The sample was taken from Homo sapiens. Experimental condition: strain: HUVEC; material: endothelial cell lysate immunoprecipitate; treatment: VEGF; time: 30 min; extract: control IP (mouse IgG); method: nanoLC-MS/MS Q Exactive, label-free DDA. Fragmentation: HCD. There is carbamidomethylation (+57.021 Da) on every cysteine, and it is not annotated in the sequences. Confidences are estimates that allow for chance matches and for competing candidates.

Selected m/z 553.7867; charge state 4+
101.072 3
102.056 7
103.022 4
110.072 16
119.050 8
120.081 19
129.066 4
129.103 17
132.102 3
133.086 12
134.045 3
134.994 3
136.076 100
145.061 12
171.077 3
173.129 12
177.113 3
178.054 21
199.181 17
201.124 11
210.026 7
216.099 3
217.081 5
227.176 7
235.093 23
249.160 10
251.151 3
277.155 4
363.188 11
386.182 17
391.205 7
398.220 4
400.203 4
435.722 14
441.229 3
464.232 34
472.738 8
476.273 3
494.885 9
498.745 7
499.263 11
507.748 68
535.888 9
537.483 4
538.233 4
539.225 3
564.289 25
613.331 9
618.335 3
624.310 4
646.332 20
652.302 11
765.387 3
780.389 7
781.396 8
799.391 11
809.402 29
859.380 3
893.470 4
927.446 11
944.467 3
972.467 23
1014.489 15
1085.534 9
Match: TFHIFYYLLSGAGEHLKTD - 0.99
Molecular formula: C105H150N24O29 | Calculated mass: 2211.1001 Da | Error: +8.0 ppm | Explained intensity: 79% | Bond coverage: 15 of 18 | Protein: Myosin-9 (MYH9, P35579) | Taxon: Homo sapiens | Precursor neutral mass: 2211.118 Da | Stretches of unproven order: T1-H3, G13-E14
Peaks accounted for: 134.045 -> y1; 235.093 -> y2; 363.188 -> y3; 476.273 -> y4; 613.331 -> y5; 799.391 -> y7; 400.203 -> y7 2+; 435.722 -> y8 2+; 927.446 -> y9; 464.232 -> y9 2+; 1014.489 -> y10; 507.748 -> y10 2+; 564.289 -> y11 2+; 386.182 -> b3; 499.263 -> b4; 646.332 -> b5; 809.402 -> b6; 972.467 -> b7; 1085.534 -> b8; 217.081 -> y2-H2O; 781.396 -> y7-H2O; 498.745 -> y10-H2O 2+; 944.467 -> a7; 101.072 -> int(GA-CO); 129.066 -> int(GA); 145.061 -> int(SG); 173.129 -> int(LS-CO); 199.181 -> int(LL-CO); 201.124 -> int(LS); 216.099 -> int(SGA); 227.176 -> int(LL); 249.160 -> int(YL-CO); 251.151 -> int(HI); 277.155 -> int(YL); 398.220 -> int(FHI); 102.056 -> immonium E; 110.072 -> immonium H; 120.081 -> immonium F; 136.076 -> immonium Y